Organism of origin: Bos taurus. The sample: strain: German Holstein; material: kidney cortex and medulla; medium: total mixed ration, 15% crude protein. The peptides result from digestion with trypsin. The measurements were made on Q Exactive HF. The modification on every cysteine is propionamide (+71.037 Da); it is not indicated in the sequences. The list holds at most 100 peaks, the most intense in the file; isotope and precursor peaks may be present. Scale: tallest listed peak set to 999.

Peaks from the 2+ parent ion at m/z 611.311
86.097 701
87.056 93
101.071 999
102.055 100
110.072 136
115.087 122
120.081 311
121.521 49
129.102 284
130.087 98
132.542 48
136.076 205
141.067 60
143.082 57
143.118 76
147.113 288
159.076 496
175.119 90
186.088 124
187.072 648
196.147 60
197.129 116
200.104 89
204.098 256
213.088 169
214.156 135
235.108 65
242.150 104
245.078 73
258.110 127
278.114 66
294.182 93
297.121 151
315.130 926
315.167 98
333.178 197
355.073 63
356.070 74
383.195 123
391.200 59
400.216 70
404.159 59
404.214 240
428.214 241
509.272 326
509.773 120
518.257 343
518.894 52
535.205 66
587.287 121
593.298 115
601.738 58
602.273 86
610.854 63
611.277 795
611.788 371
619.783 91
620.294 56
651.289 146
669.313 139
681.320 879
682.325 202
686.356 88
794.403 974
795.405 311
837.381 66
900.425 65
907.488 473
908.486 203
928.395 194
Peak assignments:
immonium L/I: 86.097
immonium N: 87.056
immonium Q: 101.071
immonium E: 102.055
y1-H2O: 129.102
y1-NH3: 130.087
immonium Y: 136.076
y1: 147.113
a2: 159.076
int(NA): 186.088
b2: 187.072
int(AQ): 200.104
int(QI-CO): 214.156
int(QI): 242.150
int(AGE): 258.110
int(YN): 278.114
b3-H2O: 297.121
b3: 315.130
y3-H2O: 315.167
y3: 333.178
int(LYN): 391.200
y4: 404.214
b4: 428.214
y9-H2O^2+: 509.272
y9-H2O^2+ M+1: 509.773
y5: 518.257
y6: 681.320
y6 M+1: 682.325
b6-H2O: 686.356
y7: 794.403
y7 M+1: 795.405
y8: 907.488
y8 M+1: 908.486
Peptide call: DAQILYNAGEK (prob. 99%)
Modifications: none; Molecular formula: C53H84N14O19; Monoisotopic mass: 1220.6037 Da; Intensity explained: 69%; Bonds covered: 8 of 10; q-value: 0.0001; Order taken from the database: D1-A2, G9-E10